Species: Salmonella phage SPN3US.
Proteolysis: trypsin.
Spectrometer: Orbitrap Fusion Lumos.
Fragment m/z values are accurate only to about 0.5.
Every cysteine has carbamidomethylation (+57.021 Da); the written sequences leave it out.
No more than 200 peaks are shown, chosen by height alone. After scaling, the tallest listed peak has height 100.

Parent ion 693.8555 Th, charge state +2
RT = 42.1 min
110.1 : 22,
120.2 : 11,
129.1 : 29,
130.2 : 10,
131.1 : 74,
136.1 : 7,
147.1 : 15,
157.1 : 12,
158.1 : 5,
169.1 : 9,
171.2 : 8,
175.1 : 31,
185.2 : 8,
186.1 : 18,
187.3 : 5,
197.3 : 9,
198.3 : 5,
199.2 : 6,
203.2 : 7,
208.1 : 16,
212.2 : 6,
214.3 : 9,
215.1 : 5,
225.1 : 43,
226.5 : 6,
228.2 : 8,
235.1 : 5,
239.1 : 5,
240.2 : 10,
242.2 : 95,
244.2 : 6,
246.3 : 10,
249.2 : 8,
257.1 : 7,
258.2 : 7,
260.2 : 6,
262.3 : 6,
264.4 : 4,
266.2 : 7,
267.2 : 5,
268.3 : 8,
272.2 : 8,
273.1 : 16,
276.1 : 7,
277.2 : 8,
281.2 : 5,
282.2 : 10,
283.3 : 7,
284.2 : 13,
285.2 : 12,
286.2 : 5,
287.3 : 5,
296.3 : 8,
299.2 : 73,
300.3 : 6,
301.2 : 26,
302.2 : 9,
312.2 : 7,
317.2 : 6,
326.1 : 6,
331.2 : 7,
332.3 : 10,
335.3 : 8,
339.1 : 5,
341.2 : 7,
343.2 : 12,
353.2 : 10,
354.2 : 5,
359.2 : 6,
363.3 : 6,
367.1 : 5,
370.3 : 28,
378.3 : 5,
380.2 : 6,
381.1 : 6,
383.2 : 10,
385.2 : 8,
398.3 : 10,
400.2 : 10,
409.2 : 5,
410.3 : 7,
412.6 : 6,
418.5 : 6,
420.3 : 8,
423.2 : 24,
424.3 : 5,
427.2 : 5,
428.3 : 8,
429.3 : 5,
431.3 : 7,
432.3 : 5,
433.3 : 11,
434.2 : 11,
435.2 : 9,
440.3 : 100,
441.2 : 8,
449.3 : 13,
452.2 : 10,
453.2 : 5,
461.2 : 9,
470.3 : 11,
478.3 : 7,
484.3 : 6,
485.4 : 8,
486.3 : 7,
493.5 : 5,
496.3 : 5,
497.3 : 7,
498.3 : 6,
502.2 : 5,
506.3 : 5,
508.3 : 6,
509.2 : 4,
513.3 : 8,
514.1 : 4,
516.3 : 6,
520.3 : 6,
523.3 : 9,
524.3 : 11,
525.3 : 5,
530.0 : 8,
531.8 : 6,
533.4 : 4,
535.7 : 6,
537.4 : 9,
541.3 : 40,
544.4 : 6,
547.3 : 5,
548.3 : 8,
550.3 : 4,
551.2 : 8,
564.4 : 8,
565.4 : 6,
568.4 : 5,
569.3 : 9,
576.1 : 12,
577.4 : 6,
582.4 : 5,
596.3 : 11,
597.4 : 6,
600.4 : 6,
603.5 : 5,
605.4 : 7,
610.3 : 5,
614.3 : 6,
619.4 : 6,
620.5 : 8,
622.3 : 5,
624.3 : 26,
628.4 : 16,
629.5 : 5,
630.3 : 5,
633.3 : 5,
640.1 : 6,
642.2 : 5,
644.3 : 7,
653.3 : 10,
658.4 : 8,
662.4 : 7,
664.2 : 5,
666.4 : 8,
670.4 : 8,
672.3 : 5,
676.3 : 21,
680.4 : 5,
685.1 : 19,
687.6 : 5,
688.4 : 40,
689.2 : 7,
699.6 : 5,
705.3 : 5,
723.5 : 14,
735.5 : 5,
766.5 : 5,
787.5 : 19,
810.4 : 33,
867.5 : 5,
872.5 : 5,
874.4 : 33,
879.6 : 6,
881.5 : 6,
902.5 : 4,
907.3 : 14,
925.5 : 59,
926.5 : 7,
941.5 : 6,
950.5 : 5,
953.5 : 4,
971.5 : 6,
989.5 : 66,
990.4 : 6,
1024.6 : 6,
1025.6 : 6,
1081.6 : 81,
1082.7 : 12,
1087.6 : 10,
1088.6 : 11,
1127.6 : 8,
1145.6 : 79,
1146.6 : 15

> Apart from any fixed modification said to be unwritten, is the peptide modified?
Yes, this peptide has oxidation on M8.

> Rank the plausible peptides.
1. LQGVDSVM(+15.99)TPPAR	99%

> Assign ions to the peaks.
y1 (175.1); y2 (246.3); y3 (343.2); y4 (440.3); y5 (541.3); y6 (688.4); y7 (787.5); y8 (874.4); y9 (989.5); y10 (1088.6); y11 (1145.6); b2 (242.2); b3 (299.2); b4 (398.3); b5 (513.3); b6 (600.4); y1-18 (157.1); y2-18 (228.2); y5-18 (523.3); y5-17 (524.3); y9-18 (971.5); y11-18 (1127.6); b2-17 (225.1); b3-18 (281.2); b3-17 (282.2); b4-18 (380.2); b5-17 (496.3); a4 (370.3); precursor-18^2 (685.1); y4 13C (441.2); y5-17 13C (525.3); y6 13C (689.2); y9 13C (990.4); y11 13C (1146.6)